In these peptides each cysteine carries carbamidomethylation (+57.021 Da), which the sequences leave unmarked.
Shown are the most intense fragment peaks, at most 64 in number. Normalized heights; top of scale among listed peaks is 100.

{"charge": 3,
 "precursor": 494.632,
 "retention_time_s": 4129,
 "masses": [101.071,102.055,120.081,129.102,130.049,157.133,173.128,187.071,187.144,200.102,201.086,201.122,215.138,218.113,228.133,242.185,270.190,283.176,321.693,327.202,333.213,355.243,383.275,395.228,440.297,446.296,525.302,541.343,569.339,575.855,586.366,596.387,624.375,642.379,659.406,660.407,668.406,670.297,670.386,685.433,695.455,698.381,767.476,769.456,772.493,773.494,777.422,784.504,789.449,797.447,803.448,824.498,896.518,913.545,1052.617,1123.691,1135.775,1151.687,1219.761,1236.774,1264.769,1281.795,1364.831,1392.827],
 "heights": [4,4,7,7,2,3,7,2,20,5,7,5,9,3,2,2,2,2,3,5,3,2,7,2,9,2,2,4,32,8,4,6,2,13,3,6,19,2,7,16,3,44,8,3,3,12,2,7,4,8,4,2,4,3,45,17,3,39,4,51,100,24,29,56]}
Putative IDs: {"RLLGEEVVRVLQA": "99%"}
Modified residues: none; Chemical formula: C65H116N20O19; Calculated monoisotopic mass: 1480.8726 Da; Protein: Telomere length regulation protein TEL2 homolog (TELO2, Q9Y4R8); Neutral mass: 1480.874 Da
Identified fragments: Imm-Q (101.071), Imm-E (102.055), internal GE (187.071), y2-H2O (200.102), y2-NH3 (201.086), y2 (218.113), b2 (270.190), internal VVR (355.243), b3 (383.275), b4 (440.297), a5 (541.343), b5 (569.339), y5 (586.366), b11-NH3²⁺ (624.375), y6-NH3 (668.406), a6 (670.386), y6 (685.433), b6 (698.381), y7-NH3 (767.476), a7 (769.456), y7 (784.504), b7 (797.447), b8 (896.518), y8 (913.545), b9 (1052.617), a10 (1123.691), b10 (1151.687), a11 (1236.774), b11 (1264.769), a12 (1364.831), b12 (1392.827)

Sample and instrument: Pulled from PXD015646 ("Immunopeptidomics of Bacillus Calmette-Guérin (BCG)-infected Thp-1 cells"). The study looks for mycobacterial peptides presented by HLA molecules on THP-1 macrophages infected with BCG, to find new tuberculosis vaccine antigens. HLA class I (W6/32) peptides were eluted from infected cells under several conditions (live or heat-killed BCG, with or without IFN-gamma plus anti-IL10, harvested at 1 or 7 days). Each sample was split into two HPLC fraction pools. Sample details: organism: Homo sapiens infected with Mycobacterium bovis BCG; strain: THP-1; material: macrophage-like cells (PMA-differentiated); treatment: infection with BCG-GFP; extract: HLA class I-bound peptides (W6/32 immunoprecipitation); fraction: pooled odd HPLC fractions. Digestion protocol: none (no protease). Which instrument? Orbitrap Fusion Lumos.